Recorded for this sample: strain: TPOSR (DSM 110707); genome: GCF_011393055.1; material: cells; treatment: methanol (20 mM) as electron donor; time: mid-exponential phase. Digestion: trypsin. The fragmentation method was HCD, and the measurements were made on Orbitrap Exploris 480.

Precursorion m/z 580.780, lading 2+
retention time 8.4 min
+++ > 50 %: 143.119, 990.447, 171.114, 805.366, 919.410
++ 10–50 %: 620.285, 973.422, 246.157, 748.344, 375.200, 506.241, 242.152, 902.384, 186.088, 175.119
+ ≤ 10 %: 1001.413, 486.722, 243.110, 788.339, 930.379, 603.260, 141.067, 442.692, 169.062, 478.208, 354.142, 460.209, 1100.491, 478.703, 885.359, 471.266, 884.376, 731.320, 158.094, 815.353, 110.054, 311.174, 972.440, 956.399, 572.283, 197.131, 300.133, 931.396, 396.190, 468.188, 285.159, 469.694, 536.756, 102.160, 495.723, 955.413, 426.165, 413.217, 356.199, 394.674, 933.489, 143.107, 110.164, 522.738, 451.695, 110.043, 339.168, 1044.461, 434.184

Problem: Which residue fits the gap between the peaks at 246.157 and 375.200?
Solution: Gap of 129.043 observed, consistent with residue mass 129.043 for glutamate (E).

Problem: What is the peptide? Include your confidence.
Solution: AVANGQNMEAR
Confidence: confident, 99%

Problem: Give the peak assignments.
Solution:
- 175.119: y1
- 246.157: y2
- 375.200: y3
- 506.241: y4
- 620.285: y5
- 748.344: y6
- 805.366: y7
- 919.410: y8
- 460.209: y8++
- 990.447: y9
- 495.723: y9++
- 171.114: b2
- 242.152: b3
- 356.199: b4
- 413.217: b5
- 158.094: y1-NH3
- 603.260: y5-NH3
- 731.320: y6-NH3
- 788.339: y7-NH3
- 394.674: y7-NH3++
- 902.384: y8-NH3
- 451.695: y8-NH3++
- 972.440: y9-H2O
- 973.422: y9-NH3
- 486.722: y9-H2O++
- 339.168: b4-NH3
- 396.190: b5-NH3
- 143.119: a2
- 186.088: internal-AN
- 243.110: internal-QN
- 285.159: internal-VAN
- 300.133: internal-NGQ

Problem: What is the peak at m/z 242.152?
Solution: The peak at m/z 242.152 belongs to b3, i.e. the first 3 residues (AVA), charge 1+.

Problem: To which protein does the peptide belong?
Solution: Iron-containing alcohol dehydrogenase (GFC01_00315, A0A6N7IMC2, Desulfofundulus thermobenzoicus), residues 234 to 244.

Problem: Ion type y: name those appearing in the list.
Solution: y1, y2, y3, y4, y5, y6, y7, y8 and y9.

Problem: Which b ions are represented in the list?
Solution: b2, b3, b4 and b5.